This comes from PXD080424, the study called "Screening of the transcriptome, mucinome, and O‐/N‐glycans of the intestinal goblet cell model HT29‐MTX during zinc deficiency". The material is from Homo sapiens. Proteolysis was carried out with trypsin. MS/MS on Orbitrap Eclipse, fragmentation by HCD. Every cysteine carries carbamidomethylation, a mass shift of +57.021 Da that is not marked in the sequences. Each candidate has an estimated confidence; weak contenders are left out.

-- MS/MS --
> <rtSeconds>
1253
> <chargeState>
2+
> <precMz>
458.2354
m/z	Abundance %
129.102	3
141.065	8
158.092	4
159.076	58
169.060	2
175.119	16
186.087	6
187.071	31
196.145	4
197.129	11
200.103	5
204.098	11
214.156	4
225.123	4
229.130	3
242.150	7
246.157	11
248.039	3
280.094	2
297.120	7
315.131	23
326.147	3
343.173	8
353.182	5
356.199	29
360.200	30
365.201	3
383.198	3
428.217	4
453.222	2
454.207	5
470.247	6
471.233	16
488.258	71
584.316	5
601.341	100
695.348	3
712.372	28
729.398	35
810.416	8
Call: DAQLQNAR
How sure: secure
Mods: none; Error: -0.8 ppm; Species: Homo sapiens; Measured neutral mass: 914.456 Da; Residues whose order the peaks leave open: D1-A2
Peaks accounted for:
| m/z | ion |
|---|---|
| 158.092 | y1-NH3 |
| 159.076 | a2 |
| 169.060 | b2-H2O |
| 175.119 | y1 |
| 186.087 | int NA |
| 187.071 | b2 |
| 200.103 | int AQ |
| 214.156 | int QL-CO |
| 229.130 | y2-NH3 |
| 242.150 | int QL |
| 246.157 | y2 |
| 297.120 | b3-H2O |
| 315.131 | b3 |
| 343.173 | y3-NH3 |
| 360.200 | y3 |
| 365.201 | y6²⁺ |
| 428.217 | b4 |
| 470.247 | y4-H2O |
| 471.233 | y4-NH3 |
| 488.258 | y4 |
| 584.316 | y5-NH3 |
| 601.341 | y5 |
| 712.372 | y6-NH3 |
| 729.398 | y6 |